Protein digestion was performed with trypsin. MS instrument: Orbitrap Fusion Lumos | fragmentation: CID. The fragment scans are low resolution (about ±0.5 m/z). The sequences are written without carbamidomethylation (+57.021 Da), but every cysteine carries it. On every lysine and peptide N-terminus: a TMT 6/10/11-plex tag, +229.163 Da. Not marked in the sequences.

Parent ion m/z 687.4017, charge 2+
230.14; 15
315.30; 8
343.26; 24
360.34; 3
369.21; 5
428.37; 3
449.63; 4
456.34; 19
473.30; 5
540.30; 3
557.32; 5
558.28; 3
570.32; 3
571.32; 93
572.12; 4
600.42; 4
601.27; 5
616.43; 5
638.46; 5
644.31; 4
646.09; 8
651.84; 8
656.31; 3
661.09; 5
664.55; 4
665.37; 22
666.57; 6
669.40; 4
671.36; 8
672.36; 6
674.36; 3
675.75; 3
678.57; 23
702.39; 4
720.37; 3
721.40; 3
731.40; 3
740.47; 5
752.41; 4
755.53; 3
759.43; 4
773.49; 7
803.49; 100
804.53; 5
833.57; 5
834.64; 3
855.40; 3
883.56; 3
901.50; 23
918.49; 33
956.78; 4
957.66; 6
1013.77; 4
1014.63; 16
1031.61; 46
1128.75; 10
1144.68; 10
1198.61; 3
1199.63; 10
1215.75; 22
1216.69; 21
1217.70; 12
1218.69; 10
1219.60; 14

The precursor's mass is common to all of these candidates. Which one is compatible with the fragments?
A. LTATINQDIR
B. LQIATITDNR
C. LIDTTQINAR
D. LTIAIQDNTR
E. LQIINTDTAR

Answer: C
The matched b and y ions number 4 for A, 4 for B, 16 for C, 4 for D and 4 for E.

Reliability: 99%
Peak assignments: y3 (360.34), y4 (473.30), y5 (601.27), y6 (702.39), y7 (803.49), y8 (918.49), y9 (1031.61), b1 (343.26), b2 (456.34), b3 (571.32), b5 (773.49), b6 (901.50), b7 (1014.63), b8 (1128.75), b9 (1199.63), b5-H2O (755.53), b6-H2O (883.56), a1 (315.30), a2 (428.37), prec-H2O++ (678.57), b3 iso1 (572.12), y7 iso1 (804.53)